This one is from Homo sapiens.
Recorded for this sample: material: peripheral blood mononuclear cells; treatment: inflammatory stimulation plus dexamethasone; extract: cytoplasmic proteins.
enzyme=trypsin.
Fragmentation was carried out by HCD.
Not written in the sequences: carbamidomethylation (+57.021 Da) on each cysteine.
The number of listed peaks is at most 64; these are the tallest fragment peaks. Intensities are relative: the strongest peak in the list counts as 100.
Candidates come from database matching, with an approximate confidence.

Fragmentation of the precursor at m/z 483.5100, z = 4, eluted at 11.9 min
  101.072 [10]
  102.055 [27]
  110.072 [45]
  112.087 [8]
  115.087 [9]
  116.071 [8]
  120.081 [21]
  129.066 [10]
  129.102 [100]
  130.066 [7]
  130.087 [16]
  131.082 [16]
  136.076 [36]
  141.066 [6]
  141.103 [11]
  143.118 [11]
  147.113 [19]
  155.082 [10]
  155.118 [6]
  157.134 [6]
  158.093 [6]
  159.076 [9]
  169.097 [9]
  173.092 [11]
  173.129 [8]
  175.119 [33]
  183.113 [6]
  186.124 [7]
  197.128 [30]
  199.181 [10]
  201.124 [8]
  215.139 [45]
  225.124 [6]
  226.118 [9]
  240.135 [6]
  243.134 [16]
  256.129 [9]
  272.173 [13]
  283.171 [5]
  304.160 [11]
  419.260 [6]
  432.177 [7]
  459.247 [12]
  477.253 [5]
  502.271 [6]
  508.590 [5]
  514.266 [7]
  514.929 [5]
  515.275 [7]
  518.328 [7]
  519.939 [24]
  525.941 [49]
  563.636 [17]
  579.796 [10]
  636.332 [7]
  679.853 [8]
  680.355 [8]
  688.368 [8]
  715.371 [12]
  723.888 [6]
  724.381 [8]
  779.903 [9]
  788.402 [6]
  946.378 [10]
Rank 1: ELIEASLERNPNHRPR, probability 90%
PTMs: none; Calculated mass: 1930.0133 Da; Mass error: -1.2 ppm; Matched intensity: 41%; Cleavages seen: 7 of 15; Protein: Mitogen-activated protein kinase kinase kinase 8 (MAP3K8, P41279); Protein positions: 363-378; Observed mass: 1930.011 Da; Order taken from the database: E1-L2, S6-N12, H13-R14
Fragment matches:
  101.072 [10] <none>
  102.055 [27] <a1>
  110.072 [45] <immonium H>
  112.087 [8] <immonium R-NH3>
  115.087 [9] <none>
  116.071 [8] <none>
  120.081 [21] <none>
  129.066 [10] <none>
  129.102 [100] <none>
  130.066 [7] <none>
  130.087 [16] <none>
  131.082 [16] <none>
  136.076 [36] <none>
  141.066 [6] <none>
  141.103 [11] <none>
  143.118 [11] <none>
  147.113 [19] <none>
  155.082 [10] <none>
  155.118 [6] <none>
  157.134 [6] <none>
  158.093 [6] <y1-NH3>
  159.076 [9] <none>
  169.097 [9] <none>
  173.092 [11] <none>
  173.129 [8] <none>
  175.119 [33] <y1>
  183.113 [6] <none>
  186.124 [7] <none>
  197.128 [30] <none>
  199.181 [10] <none>
  201.124 [8] <none>
  215.139 [45] <a2>
  225.124 [6] <b2-H2O>
  226.118 [9] <none>
  240.135 [6] <none>
  243.134 [16] <b2>
  256.129 [9] <none>
  272.173 [13] <y2>
  283.171 [5] <y4 2+>
  304.160 [11] <none>
  419.260 [6] <none>
  432.177 [7] <none>
  459.247 [12] <y11 3+>
  477.253 [5] <none>
  502.271 [6] <none>
  508.590 [5] <none>
  514.266 [7] <none>
  514.929 [5] <none>
  515.275 [7] <y8-NH3 2+>
  518.328 [7] <none>
  519.939 [24] <none>
  525.941 [49] <y13 3+>
  563.636 [17] <y14 3+>
  579.796 [10] <y9-NH3 2+>
  636.332 [7] <y10-NH3 2+>
  679.853 [8] <y11-NH3 2+>
  680.355 [8] <y11-NH3 2+ isotope>
  688.368 [8] <y11 2+>
  715.371 [12] <y12-NH3 2+>
  723.888 [6] <y12 2+>
  724.381 [8] <none>
  779.903 [9] <y13-NH3 2+>
  788.402 [6] <y13 2+>
  946.378 [10] <none>